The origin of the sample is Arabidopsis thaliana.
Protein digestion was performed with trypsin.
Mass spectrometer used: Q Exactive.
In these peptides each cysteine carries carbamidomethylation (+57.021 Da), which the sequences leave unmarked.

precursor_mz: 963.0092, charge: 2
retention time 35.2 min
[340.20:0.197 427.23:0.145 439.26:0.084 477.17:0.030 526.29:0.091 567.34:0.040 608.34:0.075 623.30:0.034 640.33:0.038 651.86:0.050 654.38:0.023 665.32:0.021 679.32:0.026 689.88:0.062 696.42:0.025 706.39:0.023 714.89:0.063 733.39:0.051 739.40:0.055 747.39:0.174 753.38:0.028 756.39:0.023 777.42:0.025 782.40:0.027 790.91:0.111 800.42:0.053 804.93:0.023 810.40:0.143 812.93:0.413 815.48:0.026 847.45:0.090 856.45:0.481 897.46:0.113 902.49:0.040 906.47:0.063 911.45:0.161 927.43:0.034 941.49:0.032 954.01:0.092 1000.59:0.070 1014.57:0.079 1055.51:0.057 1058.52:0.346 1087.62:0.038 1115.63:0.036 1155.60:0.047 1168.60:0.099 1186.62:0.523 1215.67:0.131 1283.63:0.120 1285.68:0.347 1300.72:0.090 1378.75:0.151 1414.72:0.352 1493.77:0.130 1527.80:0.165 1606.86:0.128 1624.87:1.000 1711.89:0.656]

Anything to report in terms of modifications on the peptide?
No.

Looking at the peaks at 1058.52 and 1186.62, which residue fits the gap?
The gap comes to 128.10. The residue that fits is lysine (K), residue mass 128.09.

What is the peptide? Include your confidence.
NVSPIEVKFTGKQSYDL (almost certain, 99%)

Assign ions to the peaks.
753.38: y6, 810.40: y7, 911.45: y8, 1058.52: y9, 1186.62: y10, 1285.68: y11, 1414.72: y12, 1527.80: y13, 1624.87: y14, 812.93: y14²⁺, 1711.89: y15, 856.45: y15²⁺, 640.33: b6, 739.40: b7, 1014.57: b9, 1115.63: b10, 1300.72: b12, 714.89: b13²⁺, 897.46: b16²⁺, 1168.60: y10-H2O, 1606.86: y14-H2O, 847.45: y15-H2O²⁺, 623.30: b6-NH3, 1155.60: b11-NH3, 706.39: b13-NH3²⁺, 1087.62: a10, 954.01: precursor-H2O²⁺